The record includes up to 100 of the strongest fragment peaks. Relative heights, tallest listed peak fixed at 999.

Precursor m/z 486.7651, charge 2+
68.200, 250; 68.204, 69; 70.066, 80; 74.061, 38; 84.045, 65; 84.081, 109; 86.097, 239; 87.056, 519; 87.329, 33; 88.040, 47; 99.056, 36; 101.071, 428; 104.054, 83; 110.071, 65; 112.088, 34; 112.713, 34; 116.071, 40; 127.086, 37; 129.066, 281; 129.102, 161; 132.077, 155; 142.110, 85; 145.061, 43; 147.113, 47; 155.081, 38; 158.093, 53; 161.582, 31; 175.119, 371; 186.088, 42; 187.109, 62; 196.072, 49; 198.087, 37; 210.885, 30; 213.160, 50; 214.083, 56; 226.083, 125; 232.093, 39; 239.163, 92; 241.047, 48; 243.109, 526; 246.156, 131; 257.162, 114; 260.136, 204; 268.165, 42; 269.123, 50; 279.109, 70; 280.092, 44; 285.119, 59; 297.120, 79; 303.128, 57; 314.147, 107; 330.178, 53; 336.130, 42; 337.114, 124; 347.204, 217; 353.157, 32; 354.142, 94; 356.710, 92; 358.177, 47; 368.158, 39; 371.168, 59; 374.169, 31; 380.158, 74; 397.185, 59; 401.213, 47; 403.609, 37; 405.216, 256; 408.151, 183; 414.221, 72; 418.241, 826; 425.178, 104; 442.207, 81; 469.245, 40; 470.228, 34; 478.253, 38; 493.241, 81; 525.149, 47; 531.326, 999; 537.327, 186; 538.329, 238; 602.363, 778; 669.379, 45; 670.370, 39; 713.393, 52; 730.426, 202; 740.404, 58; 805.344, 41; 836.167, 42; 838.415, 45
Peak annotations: y1 175.119; y2 246.156; y3 347.204; y4 418.241; y5 531.326; y6 602.363; y7 730.426; b2 129.066; b3 243.109; b4 371.168; b5 442.207; y1-NH3 158.093; y3-NH3 330.178; y4-NH3 401.213; y5-H2O++ 257.162; y7-NH3 713.393; y7-H2O++ 356.710; y8-NH3++ 414.221; b3-NH3 226.083; b4-H2O 353.157; b4-NH3 354.142; b5-NH3 425.178; a2 101.071; p-NH3++ 478.253; int(AN) 186.088; int(ANQ) 314.147; immonium T 74.061; immonium Q-NH3 84.045; immonium L/I 86.097; immonium N 87.056; immonium R-NH3 112.088
Peptide candidates:
  GANQAIATAR: 99%
Chemical formula: C39H69N15O14; Precursor error: +0.8 ppm; Explained intensity: 61%; Neutral mass: 971.516 Da

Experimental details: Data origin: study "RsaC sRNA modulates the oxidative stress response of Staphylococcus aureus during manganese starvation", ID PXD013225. In terms of species, the sample is from Staphylococcus aureus. Sample details: material: cytoplasmic proteins; method: label-free nanoLC-MS/MS. The peptides result from digestion with trypsin.